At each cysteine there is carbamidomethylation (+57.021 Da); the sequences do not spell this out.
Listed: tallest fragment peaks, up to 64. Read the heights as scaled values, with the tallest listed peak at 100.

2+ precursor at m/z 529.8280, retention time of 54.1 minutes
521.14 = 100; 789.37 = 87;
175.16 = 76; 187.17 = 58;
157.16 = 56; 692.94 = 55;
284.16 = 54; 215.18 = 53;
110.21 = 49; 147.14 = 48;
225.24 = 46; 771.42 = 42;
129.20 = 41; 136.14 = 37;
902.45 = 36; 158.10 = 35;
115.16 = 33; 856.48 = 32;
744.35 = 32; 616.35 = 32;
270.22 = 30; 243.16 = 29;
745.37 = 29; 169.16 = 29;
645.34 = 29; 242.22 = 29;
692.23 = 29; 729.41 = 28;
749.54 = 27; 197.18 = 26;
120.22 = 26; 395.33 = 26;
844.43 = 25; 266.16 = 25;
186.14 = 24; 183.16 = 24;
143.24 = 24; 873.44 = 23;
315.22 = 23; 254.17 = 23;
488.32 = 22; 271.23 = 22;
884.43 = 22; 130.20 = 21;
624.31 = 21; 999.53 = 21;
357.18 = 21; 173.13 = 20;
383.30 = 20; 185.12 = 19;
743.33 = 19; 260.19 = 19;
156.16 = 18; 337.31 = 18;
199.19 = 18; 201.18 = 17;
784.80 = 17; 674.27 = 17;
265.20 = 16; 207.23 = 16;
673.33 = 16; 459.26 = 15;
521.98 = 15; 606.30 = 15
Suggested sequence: RIPGISFIR (0.99)
Elemental formula: C49H83N15O11
Calculated monoisotopic mass: 1057.6396 Da
Precursor mass error: +1.7 ppm
Explained intensity: 32%
Bond coverage: 6 of 8
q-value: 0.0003
Annotation: immonium F at 120.22 | a1 at 129.20 | y1-H2O at 157.16 | y1 at 175.16 | a2 at 242.22 | b2 at 270.22 | y7^2+ at 395.33 | p-H2O^2+ at 521.14 | b6-H2O at 606.30 | b6 at 624.31 | y6 at 692.23 | b7 at 771.42 | y7 at 789.37 | b8 at 884.43 | y8 at 902.45

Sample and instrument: Species sampled: Salmonella phage SPN3US. Recorded for this sample: material: cells; medium: M9CA medium with glucose. The digest was prepared with trypsin. MS instrument: Orbitrap Fusion Lumos. MS2 resolution: low (0.5 m/z tolerance).